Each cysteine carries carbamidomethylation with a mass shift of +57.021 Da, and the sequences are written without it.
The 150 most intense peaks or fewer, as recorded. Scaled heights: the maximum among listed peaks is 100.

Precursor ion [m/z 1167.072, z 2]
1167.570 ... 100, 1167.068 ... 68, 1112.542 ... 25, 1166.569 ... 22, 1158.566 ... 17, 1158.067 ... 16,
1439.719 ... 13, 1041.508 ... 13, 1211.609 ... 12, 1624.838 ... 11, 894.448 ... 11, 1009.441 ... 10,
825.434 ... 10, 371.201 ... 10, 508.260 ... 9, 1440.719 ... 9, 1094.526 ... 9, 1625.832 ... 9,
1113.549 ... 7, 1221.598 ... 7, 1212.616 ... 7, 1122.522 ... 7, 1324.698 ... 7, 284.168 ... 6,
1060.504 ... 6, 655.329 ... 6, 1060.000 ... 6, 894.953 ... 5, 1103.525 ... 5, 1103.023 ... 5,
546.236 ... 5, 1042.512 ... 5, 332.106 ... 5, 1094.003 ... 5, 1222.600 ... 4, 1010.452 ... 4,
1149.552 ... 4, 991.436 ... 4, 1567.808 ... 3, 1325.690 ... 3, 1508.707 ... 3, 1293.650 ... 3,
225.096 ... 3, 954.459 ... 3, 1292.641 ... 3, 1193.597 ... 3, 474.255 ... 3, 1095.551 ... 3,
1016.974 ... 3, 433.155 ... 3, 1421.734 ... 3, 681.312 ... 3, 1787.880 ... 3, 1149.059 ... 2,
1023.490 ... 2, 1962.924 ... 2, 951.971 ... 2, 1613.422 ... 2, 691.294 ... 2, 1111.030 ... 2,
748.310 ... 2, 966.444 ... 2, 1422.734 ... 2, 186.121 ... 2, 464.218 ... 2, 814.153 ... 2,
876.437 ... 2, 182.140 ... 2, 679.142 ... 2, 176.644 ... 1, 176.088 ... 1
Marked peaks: 186.121 -> internal GK, 225.096 -> internal HS, 284.168 -> y(2), 332.106 -> internal SED, 371.201 -> y(3), 433.155 -> internal TSED, 508.260 -> y(4), 546.236 -> b(5), 655.329 -> y(5), 691.294 -> b(6)-H2O, 748.310 -> b(7)-H2O, 825.434 -> y(7), 894.448 -> y(16) 2+, 894.953 -> y(16) 2+ 13C, 951.971 -> y(17) 2+, 954.459 -> y(8), 991.436 -> b(9)-H2O, 1009.441 -> b(9), 1010.452 -> b(9) 13C, 1016.974 -> b(19)-NH3 2+, 1023.490 -> y(9)-H2O, 1041.508 -> y(9), 1042.512 -> y(9) 13C, 1060.000 -> y(19) 2+, 1060.504 -> y(19) 2+ 13C, 1094.003 -> b(20) 2+, 1094.526 -> y(10)-H2O, 1112.542 -> y(10), 1113.549 -> y(10) 13C, 1122.522 -> b(10), 1158.067 -> precursor-H2O 2+, 1158.566 -> precursor-H2O 2+ 13C, 1167.068 -> precursor 2+, 1167.570 -> precursor 2+ 13C, 1193.597 -> y(11)-H2O, 1211.609 -> y(11), 1212.616 -> y(11) 13C, 1221.598 -> b(11), 1222.600 -> b(11) 13C, 1292.641 -> b(12), 1293.650 -> b(12) 13C, 1324.698 -> y(12), 1325.690 -> y(12) 13C, 1421.734 -> y(13)-H2O, 1422.734 -> y(13)-H2O 13C, 1439.719 -> y(13), 1440.719 -> y(13) 13C, 1508.707 -> b(14), 1567.808 -> y(14), 1624.838 -> y(15), 1625.832 -> y(15) 13C, 1787.880 -> y(16), 1962.924 -> b(18)
Best hit: LTSEDYGKDLVASEGLFHSHK 99%
Intensity explained: 88% | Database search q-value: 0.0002 | Protein match: Spectrin alpha chain, erythrocytic 1 (SPTA1, P02549) | Protein's organism: Homo sapiens

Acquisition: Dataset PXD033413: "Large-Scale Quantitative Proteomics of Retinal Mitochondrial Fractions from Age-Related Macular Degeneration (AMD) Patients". Sample source (organism): Homo sapiens. Sample details: material: retinal pigment epithelium, organelle-enriched fraction; clinical group: early AMD (Minnesota Grading System stage 2). The digestion used trypsin. Mass spectrometer used: Orbitrap Fusion Lumos.